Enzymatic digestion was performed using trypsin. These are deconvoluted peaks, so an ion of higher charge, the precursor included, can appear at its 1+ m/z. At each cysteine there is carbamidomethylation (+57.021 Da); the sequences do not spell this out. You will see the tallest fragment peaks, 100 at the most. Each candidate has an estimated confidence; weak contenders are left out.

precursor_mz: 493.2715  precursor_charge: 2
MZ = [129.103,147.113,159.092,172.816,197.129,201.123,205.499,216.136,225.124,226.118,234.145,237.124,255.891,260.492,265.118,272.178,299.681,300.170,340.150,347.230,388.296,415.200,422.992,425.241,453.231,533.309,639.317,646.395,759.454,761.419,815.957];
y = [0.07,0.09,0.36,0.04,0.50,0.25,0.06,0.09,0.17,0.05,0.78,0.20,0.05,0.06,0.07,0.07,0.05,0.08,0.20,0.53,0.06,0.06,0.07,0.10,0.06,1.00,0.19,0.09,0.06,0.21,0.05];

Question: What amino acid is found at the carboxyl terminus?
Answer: Lysine [K].

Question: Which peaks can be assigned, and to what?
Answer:
  147.113 y1
  234.145 y2
  347.230 y3
  533.309 y4
  646.395 y5
  761.419 y6
  225.124 b2
  340.150 b3
  453.231 b4
  639.317 b5
  129.103 y1-H2O
  216.136 y2-H2O
  197.129 a2
  425.241 a4
  201.123 int. LS
  272.178 int. LW-CO
  300.170 int. LW
  415.200 int. DLW
  159.092 imm W

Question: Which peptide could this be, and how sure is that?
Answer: [Gln->pyro-Glu]-QLDLWLSK
Confidence: firm

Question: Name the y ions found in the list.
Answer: y1, y2, y3, y4, y5 and y6.